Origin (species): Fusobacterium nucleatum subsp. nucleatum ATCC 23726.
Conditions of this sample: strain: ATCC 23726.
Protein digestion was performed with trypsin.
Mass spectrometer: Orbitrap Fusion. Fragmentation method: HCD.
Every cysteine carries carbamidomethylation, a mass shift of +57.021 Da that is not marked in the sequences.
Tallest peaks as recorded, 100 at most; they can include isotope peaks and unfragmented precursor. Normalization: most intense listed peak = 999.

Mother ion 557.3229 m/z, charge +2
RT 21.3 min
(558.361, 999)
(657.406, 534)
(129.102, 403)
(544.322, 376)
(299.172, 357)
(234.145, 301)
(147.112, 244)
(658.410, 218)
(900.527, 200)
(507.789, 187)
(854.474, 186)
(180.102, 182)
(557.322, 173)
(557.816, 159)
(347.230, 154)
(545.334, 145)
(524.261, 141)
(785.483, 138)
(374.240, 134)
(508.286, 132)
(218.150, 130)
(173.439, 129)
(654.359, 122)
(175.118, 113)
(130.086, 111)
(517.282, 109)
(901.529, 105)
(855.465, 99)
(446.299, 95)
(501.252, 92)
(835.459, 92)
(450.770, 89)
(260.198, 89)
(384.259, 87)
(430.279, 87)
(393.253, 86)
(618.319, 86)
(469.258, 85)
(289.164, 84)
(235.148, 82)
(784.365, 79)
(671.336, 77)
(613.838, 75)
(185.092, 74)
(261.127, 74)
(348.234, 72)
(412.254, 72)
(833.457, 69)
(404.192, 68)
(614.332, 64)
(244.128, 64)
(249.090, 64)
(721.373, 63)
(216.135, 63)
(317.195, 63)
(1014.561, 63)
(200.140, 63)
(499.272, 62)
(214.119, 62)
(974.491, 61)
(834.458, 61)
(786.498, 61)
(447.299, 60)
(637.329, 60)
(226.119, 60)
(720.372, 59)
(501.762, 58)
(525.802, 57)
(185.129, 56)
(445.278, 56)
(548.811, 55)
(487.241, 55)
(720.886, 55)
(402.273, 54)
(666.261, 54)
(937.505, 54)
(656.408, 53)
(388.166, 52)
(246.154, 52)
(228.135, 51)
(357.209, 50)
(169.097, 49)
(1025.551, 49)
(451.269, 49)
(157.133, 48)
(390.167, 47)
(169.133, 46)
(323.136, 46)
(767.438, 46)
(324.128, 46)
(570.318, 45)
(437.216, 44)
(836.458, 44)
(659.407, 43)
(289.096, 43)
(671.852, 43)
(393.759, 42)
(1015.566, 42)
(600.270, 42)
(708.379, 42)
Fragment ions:
y1 +R	175.12
y2 +A	246.15
y3 +A	317.20
y4 +L	430.28
y5 +N	544.32
y6 +L	657.41
y7 2+ +K	393.25
y8 +D	900.53
y8 2+	450.77
y9 +N	1014.56
y9 2+	507.79
b2 +VN	214.12
b5 +DKL	570.32
y9-NH3 2+	499.27
parent-NH3 2+	548.81
parent 2+	557.32
int(NLA)	299.17
int(LNLA)	412.25
y7 2+ M+1	393.76
y8 2+ M+1	451.27
y9 2+ M+1	508.29
y6 M+1	658.41
y6 M+2	659.41
y8 M+1	901.53
y9 M+1	1015.57
Shortlist:
* VNDKLNLAAR - almost certain, 99%
PTMs: none
Theoretical neutral mass: 1112.6302 Da
Error: +0.9 ppm
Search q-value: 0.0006
Species: Fusobacterium nucleatum
Probably co-isolated: IM[Oxidation]SLHDAIAK (2+, m/z 557.80): y1 147.11, y2 218.15, b2 261.13, y4 402.27, y6 654.36, y7 767.44, b7 784.37, y8 854.47